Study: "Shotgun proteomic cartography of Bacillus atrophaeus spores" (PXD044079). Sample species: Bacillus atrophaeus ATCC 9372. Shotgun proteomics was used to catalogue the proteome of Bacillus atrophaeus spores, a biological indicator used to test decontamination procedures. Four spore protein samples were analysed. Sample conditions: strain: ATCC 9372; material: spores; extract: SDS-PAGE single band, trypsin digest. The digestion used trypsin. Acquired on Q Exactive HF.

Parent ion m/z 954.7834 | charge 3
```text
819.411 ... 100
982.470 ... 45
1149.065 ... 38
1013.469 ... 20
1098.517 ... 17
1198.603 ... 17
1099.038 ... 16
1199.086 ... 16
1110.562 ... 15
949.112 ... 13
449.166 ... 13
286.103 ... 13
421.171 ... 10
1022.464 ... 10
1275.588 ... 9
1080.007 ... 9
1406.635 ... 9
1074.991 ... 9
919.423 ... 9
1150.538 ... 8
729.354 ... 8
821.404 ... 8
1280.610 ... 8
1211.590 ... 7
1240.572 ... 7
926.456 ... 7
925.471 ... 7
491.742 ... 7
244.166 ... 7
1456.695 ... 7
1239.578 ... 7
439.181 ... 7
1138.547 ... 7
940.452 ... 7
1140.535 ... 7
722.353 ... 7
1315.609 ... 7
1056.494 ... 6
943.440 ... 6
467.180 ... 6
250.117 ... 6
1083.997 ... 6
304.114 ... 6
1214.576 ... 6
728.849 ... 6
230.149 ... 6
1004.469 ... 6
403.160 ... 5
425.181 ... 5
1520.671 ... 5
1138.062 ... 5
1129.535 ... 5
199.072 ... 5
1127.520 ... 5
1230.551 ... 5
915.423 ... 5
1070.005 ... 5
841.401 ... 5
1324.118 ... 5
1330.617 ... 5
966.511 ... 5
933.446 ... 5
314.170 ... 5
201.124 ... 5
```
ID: ESSYVTGITLFADGGMTKYPSFQAGRG with a sodium ion in place of a proton (+21.982 Da) (unlocalised)
Confidence: 0.90
Runners-up: n/a
Taxon: Bacillus atrophaeus
Fragment assignments: 199.072 b2-H2O; 201.124 internal-VT; 230.149 internal-TK; 286.103 b3-H2O; 304.114 b3; 439.181 a4; 449.166 b4-H2O; 467.180 b4; 491.742 y9²⁺; 722.353 y7; 728.849 y14²⁺; 729.354 y14²⁺ iso1; 819.411 y8; 949.112 p-NH3³⁺; 982.470 y9; 1004.469 y19-H2O²⁺; 1013.469 y19²⁺; 1022.464 b19²⁺; 1070.005 y20²⁺; 1098.517 y21²⁺; 1110.562 y10; 1140.535 y22-NH3²⁺; 1149.065 y22²⁺; 1198.603 b11; 1211.590 y11; 1406.635 b13; 1456.695 y14; 1520.671 b15